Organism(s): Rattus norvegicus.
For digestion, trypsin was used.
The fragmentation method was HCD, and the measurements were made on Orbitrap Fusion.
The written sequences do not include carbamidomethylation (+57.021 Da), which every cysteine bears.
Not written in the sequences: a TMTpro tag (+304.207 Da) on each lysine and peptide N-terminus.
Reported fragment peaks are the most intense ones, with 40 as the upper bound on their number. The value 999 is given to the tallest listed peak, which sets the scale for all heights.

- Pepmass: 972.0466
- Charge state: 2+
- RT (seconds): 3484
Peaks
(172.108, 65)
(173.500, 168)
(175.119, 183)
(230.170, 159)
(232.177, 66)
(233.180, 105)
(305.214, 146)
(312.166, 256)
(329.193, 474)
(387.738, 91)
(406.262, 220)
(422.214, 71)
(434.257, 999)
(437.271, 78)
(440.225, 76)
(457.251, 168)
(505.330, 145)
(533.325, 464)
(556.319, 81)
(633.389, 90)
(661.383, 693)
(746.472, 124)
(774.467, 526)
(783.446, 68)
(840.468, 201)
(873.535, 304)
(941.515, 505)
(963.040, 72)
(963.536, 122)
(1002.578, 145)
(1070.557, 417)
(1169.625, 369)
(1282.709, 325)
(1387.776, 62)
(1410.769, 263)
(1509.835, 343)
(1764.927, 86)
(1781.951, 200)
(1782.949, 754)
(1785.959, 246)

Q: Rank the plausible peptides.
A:
* EVQLVETGGGLVQPGR	almost certain

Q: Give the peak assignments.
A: 434.257 (b1), 661.383 (b3), 774.467 (b4), 941.515 (y10), 329.193 (y3), 533.325 (b2), 1070.557 (y11), 1169.625 (y12), 1509.835 (y15), 1282.709 (y13), 873.535 (b5), 1410.769 (y14), 312.166 (y3-NH3), 406.262 (a1), 840.468 (y9), 175.119 (y1), 457.251 (y4), 305.214 (intact tag), 505.330 (a2), 1002.578 (b6), 746.472 (a4), 963.536 (precursor-NH3++), 633.389 (a3), 556.319 (y5), 440.225 (y4-NH3), 963.040 (precursor-H2O++), 783.446 (y8), 1387.776 (b11)